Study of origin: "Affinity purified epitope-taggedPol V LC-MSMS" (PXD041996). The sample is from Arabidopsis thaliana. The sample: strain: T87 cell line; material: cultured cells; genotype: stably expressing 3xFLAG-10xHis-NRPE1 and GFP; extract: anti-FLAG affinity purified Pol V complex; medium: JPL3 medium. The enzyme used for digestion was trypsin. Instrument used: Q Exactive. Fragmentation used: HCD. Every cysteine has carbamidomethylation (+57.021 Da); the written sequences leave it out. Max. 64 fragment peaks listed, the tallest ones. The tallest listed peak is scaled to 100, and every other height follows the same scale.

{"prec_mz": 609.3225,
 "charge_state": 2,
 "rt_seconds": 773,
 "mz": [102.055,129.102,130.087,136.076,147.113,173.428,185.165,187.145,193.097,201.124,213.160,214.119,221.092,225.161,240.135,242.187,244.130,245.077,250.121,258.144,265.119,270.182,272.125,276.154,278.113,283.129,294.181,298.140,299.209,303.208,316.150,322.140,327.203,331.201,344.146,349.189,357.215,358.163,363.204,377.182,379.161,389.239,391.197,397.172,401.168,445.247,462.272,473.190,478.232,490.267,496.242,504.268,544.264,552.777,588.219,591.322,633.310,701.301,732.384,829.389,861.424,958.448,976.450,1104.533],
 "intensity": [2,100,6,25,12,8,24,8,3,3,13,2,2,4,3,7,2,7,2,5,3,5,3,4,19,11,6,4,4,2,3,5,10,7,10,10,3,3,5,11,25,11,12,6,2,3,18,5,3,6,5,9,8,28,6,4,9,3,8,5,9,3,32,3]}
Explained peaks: y1 +K 147.11, y2 +E 276.15, y3 +L 389.24, y4 +D 504.27, y5 +E 633.31, y6 +V 732.38, y7 +E 861.42, y8 +D 976.45, y9 +K 1104.53, y9++ 552.78, b2 +IK 242.19, b3 +D 357.22, b7 829.39, y1-H2O 129.10, y1-NH3 130.09, y2-H2O 258.14, y8-H2O 958.45, y9-NH3++ 544.26, b2-NH3 225.16, internal-DEV 344.15, internal-EVE 358.16, internal-DEVE 473.19, imm. E 102.06
Proposed peptide: IKDEVEDLEK [probable, 90%]
Mods: none; Share of listed intensity explained: 49%; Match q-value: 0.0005; Precursor neutral mass: 1216.630 Da; Peptide ends: one end was not made by the enzyme; Order taken from the database: none